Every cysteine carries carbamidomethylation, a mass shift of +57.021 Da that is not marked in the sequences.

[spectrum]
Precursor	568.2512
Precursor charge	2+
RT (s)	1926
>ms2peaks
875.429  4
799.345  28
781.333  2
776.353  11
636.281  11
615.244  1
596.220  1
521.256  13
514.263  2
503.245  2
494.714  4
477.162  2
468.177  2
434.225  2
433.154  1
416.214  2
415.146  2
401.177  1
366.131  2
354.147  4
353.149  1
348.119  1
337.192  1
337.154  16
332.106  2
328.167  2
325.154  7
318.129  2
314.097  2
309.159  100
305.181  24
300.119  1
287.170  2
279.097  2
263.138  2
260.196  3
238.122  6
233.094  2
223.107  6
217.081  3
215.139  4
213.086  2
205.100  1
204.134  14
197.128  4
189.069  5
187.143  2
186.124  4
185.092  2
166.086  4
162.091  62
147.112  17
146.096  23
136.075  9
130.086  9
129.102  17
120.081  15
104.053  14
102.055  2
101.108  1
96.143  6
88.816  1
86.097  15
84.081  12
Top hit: (+26.02)-FYYDSETGK - likely
Ions assigned:
- immonium K-NH3, 84.081
- immonium K, 101.108
- immonium E, 102.055
- immonium F, 120.081
- y(1)-H2O+, 129.102
- y(1)-NH3+, 130.086
- immonium Y, 136.075
- a(1)+, 146.096
- y(1)+, 147.112
- y(2)-H2O+, 186.124
- y(2)+, 204.134
- internal SE, 217.081
- internal YD, 279.097
- y(3)-H2O+, 287.170
- internal SET-H2O, 300.119
- y(3)+, 305.181
- a(2)+, 309.159
- internal DSE-H2O, 314.097
- internal SET, 318.129
- internal DSE, 332.106
- b(2)+, 337.154
- internal YDS-H2O, 348.119
- internal YDS, 366.131
- y(4)-H2O+, 416.214
- internal DSET, 433.154
- y(4)+, 434.225
- y(5)-H2O+, 503.245
- y(5)+, 521.256
- b(4)+, 615.244
- y(6)+, 636.281
- y(7)-H2O+, 781.333
- y(7)+, 799.345

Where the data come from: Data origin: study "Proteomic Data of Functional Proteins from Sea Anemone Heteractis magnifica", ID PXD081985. The sample: organism: Heteractis magnifica; material: tentacle tissue. Digestion was done with trypsin. MS instrument: Q Exactive | fragmentation: HCD.